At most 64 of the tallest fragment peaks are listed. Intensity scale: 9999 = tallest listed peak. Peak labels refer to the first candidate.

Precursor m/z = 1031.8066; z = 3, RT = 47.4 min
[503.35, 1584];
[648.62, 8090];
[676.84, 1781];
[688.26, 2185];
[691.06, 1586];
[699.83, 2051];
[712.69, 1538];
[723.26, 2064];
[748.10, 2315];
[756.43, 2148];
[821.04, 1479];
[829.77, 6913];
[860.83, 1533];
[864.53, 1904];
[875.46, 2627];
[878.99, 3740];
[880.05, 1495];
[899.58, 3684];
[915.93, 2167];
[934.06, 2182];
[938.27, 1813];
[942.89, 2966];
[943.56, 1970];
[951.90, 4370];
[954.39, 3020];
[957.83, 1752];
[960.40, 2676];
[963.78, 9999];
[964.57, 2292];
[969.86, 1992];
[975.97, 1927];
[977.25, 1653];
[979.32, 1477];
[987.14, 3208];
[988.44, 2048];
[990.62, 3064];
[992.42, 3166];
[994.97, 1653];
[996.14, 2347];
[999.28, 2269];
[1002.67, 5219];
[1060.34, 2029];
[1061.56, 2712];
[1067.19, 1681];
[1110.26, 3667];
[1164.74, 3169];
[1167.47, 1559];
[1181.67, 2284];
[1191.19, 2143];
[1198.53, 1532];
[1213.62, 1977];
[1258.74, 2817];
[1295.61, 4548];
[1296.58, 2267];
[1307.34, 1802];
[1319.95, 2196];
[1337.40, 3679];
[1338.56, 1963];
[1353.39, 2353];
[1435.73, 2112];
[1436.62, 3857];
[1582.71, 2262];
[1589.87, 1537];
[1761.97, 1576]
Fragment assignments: y11+ (1198.53); y12+ +P (1295.61); y12++ (648.62); y15++ +FNT (829.77); y16++ +V (878.99); y17++ +Y (960.40); y20++ +GEL (1110.26); y21++ +D (1167.47); b7+ (688.26); b11+ (1060.34); b14+ +LYV (1435.73); b15+ +F (1582.71); b17++ +NT (899.58); y23-H2O++ (1258.74); b21-H2O++ (1061.56); y12+ 13C (1296.58)
Sequence: VSPSSTEADGELYVFNTPSGTSSVETQM[+15.9949]R with an M+1 precursor
Confidence in the match: 75%

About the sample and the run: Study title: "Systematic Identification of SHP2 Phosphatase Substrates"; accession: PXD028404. Species of origin: Homo sapiens. EGF-stimulated HEK293 cells; tryptic digestion; phosphopeptides enriched by PolyMAC after immunoprecipitation, or by PT66 pY antibody plus PolyMAC for global analysis; LC-MS/MS on LTQ Orbitrap Velos; Proteome Discoverer 2.2. Sample details: strain: HEK293 SHP2 knockout; material: cells; genotype: SHP2 C459S/D425A substrate-trapping mutant. The proteins underwent trypsin digestion. Spectra were acquired by CID fragmentation; the instrument was LTQ Orbitrap Velos. Fragments were measured at unit resolution, so match them within 0.5 m/z.